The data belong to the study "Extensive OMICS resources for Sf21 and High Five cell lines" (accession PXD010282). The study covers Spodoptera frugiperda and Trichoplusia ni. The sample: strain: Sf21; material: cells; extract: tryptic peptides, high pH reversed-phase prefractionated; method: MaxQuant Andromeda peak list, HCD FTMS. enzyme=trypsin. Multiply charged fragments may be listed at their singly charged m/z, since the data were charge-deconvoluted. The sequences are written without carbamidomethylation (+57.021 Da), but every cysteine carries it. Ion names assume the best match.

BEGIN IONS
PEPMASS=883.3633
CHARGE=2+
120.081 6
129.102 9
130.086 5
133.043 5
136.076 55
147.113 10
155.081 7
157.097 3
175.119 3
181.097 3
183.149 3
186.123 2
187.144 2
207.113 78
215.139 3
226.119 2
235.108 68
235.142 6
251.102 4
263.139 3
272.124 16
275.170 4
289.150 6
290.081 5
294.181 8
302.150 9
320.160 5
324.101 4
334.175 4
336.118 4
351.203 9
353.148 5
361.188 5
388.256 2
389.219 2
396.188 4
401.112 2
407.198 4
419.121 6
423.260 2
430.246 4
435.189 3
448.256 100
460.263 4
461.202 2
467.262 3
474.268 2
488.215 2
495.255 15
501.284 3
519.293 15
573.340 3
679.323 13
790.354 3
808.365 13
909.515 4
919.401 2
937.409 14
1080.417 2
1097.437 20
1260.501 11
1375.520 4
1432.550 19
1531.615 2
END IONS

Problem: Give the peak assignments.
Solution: y1 +K = 147.113, y2 +F = 294.181, y3 +G = 351.203, y4 +P = 448.256, y5 +A = 519.293, y6 +C = 679.323, y7 +E = 808.365, y8 +E = 937.409, y9 +C = 1097.437, y10 +Y = 1260.501, y11 +D = 1375.520, y12 +G = 1432.550, y13 +V = 1531.615, b2 +AY = 235.108, b3 +V = 334.175, y1-H2O = 129.102, y1-NH3 = 130.086, y4-H2O = 430.246, y7-H2O = 790.354, y8-H2O = 919.401, y9-NH3 = 1080.417, b5-H2O = 488.215, a2 = 207.113, internal PG = 155.081, internal VG = 157.097, internal APG = 226.119, internal YV-CO = 235.142, internal YV = 263.139, internal VGD = 272.124, internal CE = 290.081, internal PGF = 302.150, internal YVG = 320.160, internal YC = 324.101, internal GDY = 336.118, internal CEE-H2O = 401.112, internal CEE = 419.121, internal YVGD = 435.189, imm F = 120.081, imm C(cam) = 133.043, imm Y = 136.076

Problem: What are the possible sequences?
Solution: AYVGDYCEECAPGFK [99%]